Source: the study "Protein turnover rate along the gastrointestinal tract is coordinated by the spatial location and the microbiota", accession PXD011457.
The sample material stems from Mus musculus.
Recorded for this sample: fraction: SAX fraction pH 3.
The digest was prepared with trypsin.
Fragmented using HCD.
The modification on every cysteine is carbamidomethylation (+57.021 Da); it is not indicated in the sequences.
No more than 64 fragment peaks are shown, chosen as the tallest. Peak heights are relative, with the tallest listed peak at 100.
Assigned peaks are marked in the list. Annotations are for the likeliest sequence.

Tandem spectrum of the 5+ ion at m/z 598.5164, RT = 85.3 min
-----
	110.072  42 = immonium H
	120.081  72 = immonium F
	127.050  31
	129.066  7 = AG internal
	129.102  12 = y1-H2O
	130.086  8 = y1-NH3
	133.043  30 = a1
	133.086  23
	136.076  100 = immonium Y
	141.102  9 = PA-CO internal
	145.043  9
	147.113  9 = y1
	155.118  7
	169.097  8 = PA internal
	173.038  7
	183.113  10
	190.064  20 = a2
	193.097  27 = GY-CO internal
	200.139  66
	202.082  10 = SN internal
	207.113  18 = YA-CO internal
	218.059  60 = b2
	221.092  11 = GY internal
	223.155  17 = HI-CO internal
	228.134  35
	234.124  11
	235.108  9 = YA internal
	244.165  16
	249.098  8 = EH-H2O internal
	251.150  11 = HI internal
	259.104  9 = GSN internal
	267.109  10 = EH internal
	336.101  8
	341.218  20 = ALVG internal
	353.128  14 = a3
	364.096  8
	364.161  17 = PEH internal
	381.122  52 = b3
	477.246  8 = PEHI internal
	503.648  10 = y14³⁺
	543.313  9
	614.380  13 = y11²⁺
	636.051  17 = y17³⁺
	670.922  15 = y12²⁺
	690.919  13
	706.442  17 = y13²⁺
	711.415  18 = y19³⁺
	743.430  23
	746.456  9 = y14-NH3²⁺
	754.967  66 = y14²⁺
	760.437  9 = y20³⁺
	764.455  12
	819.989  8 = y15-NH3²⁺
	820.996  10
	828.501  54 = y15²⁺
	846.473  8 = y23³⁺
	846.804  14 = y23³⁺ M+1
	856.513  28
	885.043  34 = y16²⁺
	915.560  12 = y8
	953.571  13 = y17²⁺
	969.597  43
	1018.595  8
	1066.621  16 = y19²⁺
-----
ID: CGYAGSNFPEHIFPALVGRPIIRSTTK (confidence 0.99)
PTMs: only the fixed ones; Error: +0.5 ppm; Bond coverage: 14 of 26; Neutral mass: 2987.546 Da